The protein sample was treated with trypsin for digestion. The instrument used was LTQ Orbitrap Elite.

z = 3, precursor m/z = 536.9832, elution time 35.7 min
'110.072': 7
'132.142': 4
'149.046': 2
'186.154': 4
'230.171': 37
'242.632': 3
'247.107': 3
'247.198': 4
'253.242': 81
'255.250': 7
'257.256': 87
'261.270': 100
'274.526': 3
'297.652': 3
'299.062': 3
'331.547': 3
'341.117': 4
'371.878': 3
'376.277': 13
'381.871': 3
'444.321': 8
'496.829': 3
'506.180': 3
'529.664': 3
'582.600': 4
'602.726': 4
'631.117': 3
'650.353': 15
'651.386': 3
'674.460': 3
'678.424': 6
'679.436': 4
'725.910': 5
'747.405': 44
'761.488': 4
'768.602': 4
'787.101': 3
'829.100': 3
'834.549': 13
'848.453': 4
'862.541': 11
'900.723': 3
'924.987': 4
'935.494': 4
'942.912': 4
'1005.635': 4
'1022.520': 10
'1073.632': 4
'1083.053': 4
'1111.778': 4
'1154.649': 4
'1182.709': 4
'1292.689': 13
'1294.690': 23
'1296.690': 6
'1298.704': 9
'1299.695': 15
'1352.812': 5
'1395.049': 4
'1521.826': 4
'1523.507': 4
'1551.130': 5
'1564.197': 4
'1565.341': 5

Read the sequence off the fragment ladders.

With a charge of 3+, the precursor at m/z 536.9832 amounts to 1607.928 Da as a neutral molecule.

y ladder (C-terminus first), start = water + proton (19.018):
y1 376.277: +357.259 = K(+229.16)
y3 650.353: +274.076 = a gap, perhaps C(+57.02) + N
y4 747.405: +97.052 = P
y5 848.453: +101.048 = T
y6 935.494: +87.041 = S
y7 1022.520: +87.026 = S
MH+ minus the last y ion: 586.42 = K(+229.16) with the terminal +229.16

b ladder as read from the N-terminus, with a proton (1.007) as the base:
b2 674.460: +673.453 = a gap, perhaps K(+229.16) + S, after taking off the terminal +229.16
b3 761.488: +87.028 = S
b4 862.541: +101.053 = T
b6 1073.632: +211.091 = a gap, perhaps N + P
Going from the last b ion to the whole peptide (MH+ minus water): 517.29 = a gap, perhaps C(+57.02) + K(+229.16)

b 1073.632 plus y 650.353 differs from the neutral mass plus two protons by 114.04 = N
b 1073.632 plus y 376.277 differs from the neutral mass plus two protons by 160.03 = C(+57.02)

The peptide matched here is (tmt)-K(tmt)SSTPNC(cam)K(tmt); its mass is calculated as 1607.927 Da.

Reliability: very strong
Peak annotations:
* 747.405 = y4
* 230.171 = whole tag
* 650.353 = y3
* 834.549 = a4
* 376.277 = y1
* 862.541 = b4
* 1022.520 = y7
* 1073.632 = b6
* 935.494 = y6
* 848.453 = y5
* 761.488 = b3
* 674.460 = b2